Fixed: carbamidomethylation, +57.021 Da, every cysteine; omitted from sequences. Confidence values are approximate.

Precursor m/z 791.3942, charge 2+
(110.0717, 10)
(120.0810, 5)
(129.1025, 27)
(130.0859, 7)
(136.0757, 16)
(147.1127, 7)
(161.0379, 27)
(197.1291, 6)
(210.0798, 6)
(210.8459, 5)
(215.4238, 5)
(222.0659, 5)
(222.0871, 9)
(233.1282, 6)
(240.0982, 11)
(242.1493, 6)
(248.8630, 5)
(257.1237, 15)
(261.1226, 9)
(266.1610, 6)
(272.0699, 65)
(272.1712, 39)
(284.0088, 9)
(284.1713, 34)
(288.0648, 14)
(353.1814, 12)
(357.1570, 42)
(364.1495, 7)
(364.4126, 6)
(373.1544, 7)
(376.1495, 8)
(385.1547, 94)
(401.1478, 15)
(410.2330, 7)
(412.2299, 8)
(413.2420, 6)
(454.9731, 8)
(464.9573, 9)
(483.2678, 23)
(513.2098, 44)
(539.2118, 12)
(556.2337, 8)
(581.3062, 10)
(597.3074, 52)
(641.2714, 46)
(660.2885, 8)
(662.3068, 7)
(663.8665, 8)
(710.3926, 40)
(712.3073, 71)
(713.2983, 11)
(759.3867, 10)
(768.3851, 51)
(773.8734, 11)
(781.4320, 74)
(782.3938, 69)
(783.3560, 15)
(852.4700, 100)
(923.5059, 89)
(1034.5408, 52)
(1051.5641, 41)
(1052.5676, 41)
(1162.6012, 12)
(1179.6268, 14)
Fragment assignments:
110.0717  imm H
129.1025  y1-H2O
130.0859  y1-NH3
147.1127  y1
242.1493  int. QL
257.1237  int. QQ
266.1610  y2-H2O
272.0699  b2-NH3
284.1713  y2
385.1547  b3-NH3
412.2299  y3
483.2678  y4
513.2098  b4-NH3
597.3074  y5
641.2714  b5-NH3
710.3926  y6
712.3073  b6-NH3
781.4320  y7
782.3938  precursor-NH3^2
852.4700  y8
923.5059  y9
1034.5408  y10-NH3
1051.5641  y10
1052.5676  y10 13C
1162.6012  y11-NH3
1179.6268  y11
Ranked matches:
1. CQLQQAAALNAQHK picked at isotope +1 [about even]
2. Q(+0.98)CLQQAAALNAQHK [about even]
3. CQ(+0.98)LQQAAALNAQHK [less likely]

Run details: Organism: Homo sapiens. Cleavage enzyme: trypsin. Fragmentation by HCD.